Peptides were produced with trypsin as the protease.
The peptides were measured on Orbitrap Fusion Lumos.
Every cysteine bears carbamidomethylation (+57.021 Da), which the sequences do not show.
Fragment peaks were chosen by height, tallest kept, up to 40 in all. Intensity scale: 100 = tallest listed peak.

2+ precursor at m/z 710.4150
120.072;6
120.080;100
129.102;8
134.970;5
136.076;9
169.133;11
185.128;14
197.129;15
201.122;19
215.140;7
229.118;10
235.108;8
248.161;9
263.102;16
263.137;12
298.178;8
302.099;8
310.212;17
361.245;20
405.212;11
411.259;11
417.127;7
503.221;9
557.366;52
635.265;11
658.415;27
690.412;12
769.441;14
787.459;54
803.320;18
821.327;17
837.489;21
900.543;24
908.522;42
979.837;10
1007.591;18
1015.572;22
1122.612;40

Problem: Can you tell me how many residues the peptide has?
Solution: 13 residues.

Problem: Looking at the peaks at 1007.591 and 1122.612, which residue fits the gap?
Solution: It works out to 115.021, which fits aspartate (D) (residue mass 115.027).

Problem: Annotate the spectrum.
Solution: 120.080 immonium F, 908.522 y8, 1122.612 y10, 837.489 y7, 1007.591 y9, 185.128 b2, 690.412 y6

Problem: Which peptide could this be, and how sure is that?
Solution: IAIDVAFTSLLTR
Match confidence: 99%

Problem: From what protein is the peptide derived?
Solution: 2,3-bisphosphoglycerate-dependent phosphoglycerate mutase (gpmA, P65708), residues 48 to 60.

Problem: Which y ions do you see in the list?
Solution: y6, y7, y8, y9 and y10.